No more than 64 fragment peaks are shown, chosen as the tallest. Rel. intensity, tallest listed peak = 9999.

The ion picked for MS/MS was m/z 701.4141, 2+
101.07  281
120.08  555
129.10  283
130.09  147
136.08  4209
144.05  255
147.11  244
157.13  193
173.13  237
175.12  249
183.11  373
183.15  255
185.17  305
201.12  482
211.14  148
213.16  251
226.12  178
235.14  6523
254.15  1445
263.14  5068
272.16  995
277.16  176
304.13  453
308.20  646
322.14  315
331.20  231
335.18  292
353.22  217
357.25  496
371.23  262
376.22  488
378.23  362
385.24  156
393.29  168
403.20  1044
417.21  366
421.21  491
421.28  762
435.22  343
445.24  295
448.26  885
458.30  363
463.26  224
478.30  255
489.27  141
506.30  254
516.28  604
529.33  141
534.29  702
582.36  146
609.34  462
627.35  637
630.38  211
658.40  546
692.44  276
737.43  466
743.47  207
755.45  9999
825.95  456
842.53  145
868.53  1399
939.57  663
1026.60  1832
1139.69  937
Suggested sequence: YVISAIPPILGMK - very high, 99%
Modified residues: none; Elemental formula: C67H112N14O16S; Source protein: Amine oxidase (MAOB, A0ABI7VS46); Position in protein: 261-273; Measured neutral mass: 1400.814 Da
Marked peaks:
mz,ion
129.10,y1-H2O
130.09,y1-NH3
136.08,immonium Y
147.11,y1
173.13,internal IS-CO
183.11,internal IS-H2O
183.15,internal IP-CO
185.17,internal VI-CO
201.12,internal IS
211.14,internal IP
213.16,internal VI
235.14,a2
254.15,internal ISA-H2O
263.14,b2
272.16,internal ISA
308.20,internal IPP
335.18,y3
371.23,internal VISA
376.22,b3
378.23,y7++
385.24,internal ISAI
421.28,internal IPPI
445.24,b4-H2O
448.26,y4
463.26,b4
478.30,internal PPILG
506.30,a5
516.28,b5-H2O
534.29,b5
609.34,internal PPILGM
658.40,y6
755.45,y7
868.53,y8
939.57,y9
1026.60,y10
1139.69,y11

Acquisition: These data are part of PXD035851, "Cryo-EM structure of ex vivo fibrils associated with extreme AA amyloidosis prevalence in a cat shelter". Sampled organism(s): Felis catus. Sample details: strain: domestic short hair; material: kidney; health: AA amyloidosis with renal failure; setting: animal shelter. Proteolytic enzyme: trypsin. Measured on Q Exactive (HCD).